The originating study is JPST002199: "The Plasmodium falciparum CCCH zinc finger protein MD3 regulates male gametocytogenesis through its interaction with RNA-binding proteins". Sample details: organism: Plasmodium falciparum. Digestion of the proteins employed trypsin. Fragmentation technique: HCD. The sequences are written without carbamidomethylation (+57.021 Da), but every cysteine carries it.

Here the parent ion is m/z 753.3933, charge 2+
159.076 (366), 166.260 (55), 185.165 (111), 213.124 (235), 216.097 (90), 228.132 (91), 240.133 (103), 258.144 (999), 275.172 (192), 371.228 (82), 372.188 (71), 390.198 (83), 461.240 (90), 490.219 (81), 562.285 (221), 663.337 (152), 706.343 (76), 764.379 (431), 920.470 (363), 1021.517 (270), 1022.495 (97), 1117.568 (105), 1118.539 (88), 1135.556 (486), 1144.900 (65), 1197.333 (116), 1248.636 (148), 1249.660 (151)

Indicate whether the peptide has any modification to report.
No.

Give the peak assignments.
y2 +QK = 275.17, y3 +D = 390.20, y4 +A = 461.24, y5 +T = 562.29, y6 +T = 663.34, y7 +T = 764.38, y9 +GV = 920.47, y10 +T = 1021.52, y11 +N = 1135.56, y12 +I = 1248.64, b2 +SA = 159.08, b3 +V = 258.14, b4 +I = 371.23, y3-18 = 372.19, y11-18 = 1117.57, y11-17 = 1118.54, b3-18 = 240.13, int. NT = 216.10, int. IN = 228.13

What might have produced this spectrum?
#1 SAVINTGVTTTADQK: 0.99

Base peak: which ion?
m/z: 258.144 | Ion: b3 | Description: the first 3 residues (SAV), charge 1+

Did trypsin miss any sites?
None.

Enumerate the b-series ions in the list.
b2, b3 and b4.